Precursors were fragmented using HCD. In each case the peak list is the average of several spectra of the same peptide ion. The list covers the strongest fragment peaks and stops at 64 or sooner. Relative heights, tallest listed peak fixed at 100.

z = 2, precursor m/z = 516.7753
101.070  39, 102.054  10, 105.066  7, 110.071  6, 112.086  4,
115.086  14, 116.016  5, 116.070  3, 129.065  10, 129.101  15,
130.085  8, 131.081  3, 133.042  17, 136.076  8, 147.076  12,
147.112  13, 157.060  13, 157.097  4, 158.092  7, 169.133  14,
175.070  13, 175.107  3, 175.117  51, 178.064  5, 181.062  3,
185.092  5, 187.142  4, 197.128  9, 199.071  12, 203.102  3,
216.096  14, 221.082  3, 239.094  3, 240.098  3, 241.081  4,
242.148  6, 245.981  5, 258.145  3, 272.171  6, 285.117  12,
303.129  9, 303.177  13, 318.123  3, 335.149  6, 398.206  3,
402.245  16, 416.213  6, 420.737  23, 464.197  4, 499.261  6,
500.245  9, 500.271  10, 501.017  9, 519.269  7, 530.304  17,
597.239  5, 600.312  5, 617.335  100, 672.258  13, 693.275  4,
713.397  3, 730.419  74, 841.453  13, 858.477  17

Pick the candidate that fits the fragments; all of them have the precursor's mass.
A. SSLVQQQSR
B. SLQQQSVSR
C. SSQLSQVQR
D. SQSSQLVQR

Best fit: C
Matching the b and y ions to the spectrum gives 3 for A, 1 for B, 10 for C and 6 for D.

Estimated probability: 0.99
What each peak is: 101.07: imm(Q), 112.09: imm(R-NH3), 147.08: a2, 157.06: b2-H2O, 158.09: y1-NH3, 175.07: b2, 175.12: y1, 216.10: SQ internal, 242.15: QL internal, 285.12: b3-H2O, 303.13: b3, 303.18: y2, 398.21: b4-H2O, 402.25: y3, 416.21: b4, 420.74: y7-H2O 2+, 530.30: y4, 600.31: y5-NH3, 617.34: y5, 713.40: y6-NH3, 730.42: y6, 841.45: y7-NH3, 858.48: y7